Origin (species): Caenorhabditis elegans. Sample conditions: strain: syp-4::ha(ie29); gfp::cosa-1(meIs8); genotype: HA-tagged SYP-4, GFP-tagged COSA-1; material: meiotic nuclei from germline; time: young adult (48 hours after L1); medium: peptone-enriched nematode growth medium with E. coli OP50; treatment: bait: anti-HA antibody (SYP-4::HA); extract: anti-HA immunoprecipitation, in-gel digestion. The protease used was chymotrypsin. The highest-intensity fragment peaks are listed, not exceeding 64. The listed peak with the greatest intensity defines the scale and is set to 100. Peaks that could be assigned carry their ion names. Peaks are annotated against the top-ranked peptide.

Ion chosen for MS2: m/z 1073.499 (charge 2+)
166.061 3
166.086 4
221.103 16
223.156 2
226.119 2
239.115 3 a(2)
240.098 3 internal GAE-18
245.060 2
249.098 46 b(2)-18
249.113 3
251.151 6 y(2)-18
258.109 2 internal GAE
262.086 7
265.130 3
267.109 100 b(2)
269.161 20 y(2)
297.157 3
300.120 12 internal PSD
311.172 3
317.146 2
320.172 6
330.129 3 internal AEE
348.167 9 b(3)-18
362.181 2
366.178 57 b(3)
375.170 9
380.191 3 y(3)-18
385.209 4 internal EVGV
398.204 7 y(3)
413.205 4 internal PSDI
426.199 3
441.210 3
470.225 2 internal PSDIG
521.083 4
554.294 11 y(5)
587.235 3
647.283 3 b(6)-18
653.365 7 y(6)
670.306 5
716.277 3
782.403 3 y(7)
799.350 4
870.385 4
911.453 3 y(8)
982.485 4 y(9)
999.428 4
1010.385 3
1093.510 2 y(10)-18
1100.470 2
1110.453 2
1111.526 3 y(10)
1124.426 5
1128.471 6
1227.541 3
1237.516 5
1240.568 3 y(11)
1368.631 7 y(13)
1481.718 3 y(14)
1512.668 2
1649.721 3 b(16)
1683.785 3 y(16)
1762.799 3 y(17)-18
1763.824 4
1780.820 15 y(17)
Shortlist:
1. EHVPSDIGAEEAEEVGVEHL | 99%
PTMs: none
Formula: C91H140N24O36
Backbone bonds with an ion: 15 of 19
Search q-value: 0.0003
Protein's organism: Caenorhabditis elegans
Observed mass: 2144.983 Da